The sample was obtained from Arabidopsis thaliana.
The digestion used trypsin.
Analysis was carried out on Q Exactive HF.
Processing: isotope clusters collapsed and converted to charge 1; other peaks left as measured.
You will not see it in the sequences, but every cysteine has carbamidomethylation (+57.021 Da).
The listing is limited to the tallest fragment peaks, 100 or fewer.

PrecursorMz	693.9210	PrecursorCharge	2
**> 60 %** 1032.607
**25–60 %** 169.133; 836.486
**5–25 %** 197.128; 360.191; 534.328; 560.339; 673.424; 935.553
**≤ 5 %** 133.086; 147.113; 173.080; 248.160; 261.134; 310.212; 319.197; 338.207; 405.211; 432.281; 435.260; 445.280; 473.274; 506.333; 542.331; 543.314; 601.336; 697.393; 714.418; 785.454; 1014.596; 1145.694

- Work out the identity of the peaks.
  147.113 = y1, 248.160 = y2, 319.197 = y3, 432.281 = y4, 560.339 = y5, 673.424 = y6, 836.486 = y7, 935.553 = y8, 1032.607 = y9, 1145.694 = y10, 714.418 = b6, 542.331 = y5-H2O, 543.314 = y5-NH3, 1014.596 = y9-H2O, 338.207 = b3-NH3, 435.260 = b4-NH3, 534.328 = b5-NH3, 697.393 = b6-NH3, 169.133 = PV-CO internal, 197.128 = PV internal, 310.212 = LPV internal, 360.191 = PVY internal, 405.211 = YIQ internal, 473.274 = LPVY internal, 601.336 = PVYIQ internal

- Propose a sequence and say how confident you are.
  1) QLLPVYIQIATK | secure

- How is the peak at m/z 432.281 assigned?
  You are looking at y4 at m/z 432.281, which corresponds to the last 4 residues (IATK), charge 1+.

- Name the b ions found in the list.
  b6.